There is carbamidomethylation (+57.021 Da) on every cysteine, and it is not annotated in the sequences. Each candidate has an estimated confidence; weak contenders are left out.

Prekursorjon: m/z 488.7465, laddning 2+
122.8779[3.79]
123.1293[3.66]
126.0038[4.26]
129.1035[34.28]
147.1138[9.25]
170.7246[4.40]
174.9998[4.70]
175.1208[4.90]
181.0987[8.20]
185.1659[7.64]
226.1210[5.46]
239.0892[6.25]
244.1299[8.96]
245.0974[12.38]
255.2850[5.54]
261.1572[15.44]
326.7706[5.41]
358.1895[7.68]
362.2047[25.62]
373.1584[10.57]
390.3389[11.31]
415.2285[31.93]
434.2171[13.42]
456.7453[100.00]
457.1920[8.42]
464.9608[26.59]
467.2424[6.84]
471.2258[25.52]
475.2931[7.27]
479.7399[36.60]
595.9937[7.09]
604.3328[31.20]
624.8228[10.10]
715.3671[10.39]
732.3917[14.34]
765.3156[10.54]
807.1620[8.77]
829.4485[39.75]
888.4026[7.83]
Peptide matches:
* M[Oxidation]PQEITNK, 99%
PTMs: oxidation on M1; Formula: C40H69N11O15S; Calculated mass: 975.4695 Da; Precursor error: +9.1 ppm; Explained intensity: 69%; Backbone bonds with an ion: 7 of 7; Order not shown by the fragments: none
Peak assignments: 129.10 y1-18, 147.11 y1, 181.10 b2-64, 226.12 internal PQ, 244.13 y2-17, 245.10 b2, 261.16 y2, 358.19 y6-17^2+, 362.20 y3, 373.16 b3, 415.23 y7^2+, 456.75 parent-64^2+, 475.29 y4, 479.74 parent-18^2+, 604.33 y5, 715.37 y6-17, 732.39 y6, 829.45 y7

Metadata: The sample was prepared from Homo sapiens. Enzyme used for proteolysis: trypsin. Precursors were fragmented using HCD.